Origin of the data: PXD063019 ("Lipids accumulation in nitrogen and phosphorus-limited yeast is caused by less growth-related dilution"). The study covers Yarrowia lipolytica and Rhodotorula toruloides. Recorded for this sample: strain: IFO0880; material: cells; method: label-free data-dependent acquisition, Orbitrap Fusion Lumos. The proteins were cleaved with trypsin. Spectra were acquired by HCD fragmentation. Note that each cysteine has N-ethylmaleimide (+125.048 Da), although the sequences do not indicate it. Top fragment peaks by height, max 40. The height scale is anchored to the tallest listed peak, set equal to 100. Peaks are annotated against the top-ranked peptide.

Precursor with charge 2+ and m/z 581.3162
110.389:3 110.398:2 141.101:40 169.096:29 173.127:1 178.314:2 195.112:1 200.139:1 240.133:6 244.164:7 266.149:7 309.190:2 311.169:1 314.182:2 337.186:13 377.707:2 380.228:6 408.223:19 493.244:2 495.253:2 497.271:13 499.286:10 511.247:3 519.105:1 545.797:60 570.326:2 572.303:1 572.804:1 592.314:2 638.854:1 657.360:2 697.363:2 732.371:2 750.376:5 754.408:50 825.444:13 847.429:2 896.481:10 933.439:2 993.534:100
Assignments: 141.101 is a2, 169.096 is b2, 195.112 is int. PP, 240.133 is int. PAA, 244.164 is y2, 266.149 is b3, 309.190 is a4, 337.186 is b4, 377.707 is y8²⁺, 380.228 is a5, 408.223 is b5, 495.253 is int. PAAPSA, 497.271 is y11²⁺, 499.286 is y5, 511.247 is int. PSAPSA, 545.797 is y12²⁺, 570.326 is y6, 572.804 is precursor-NH3²⁺, 657.360 is y7, 754.408 is y8, 825.444 is y9, 847.429 is b10, 896.481 is y10, 993.534 is y11
Interpretation: APPAAPSAPSAPK, 99%
Elemental formula: C52H84N14O16 | Calculated mass: 1160.6190 Da | Error: -1.0 ppm | Matched intensity: 93% | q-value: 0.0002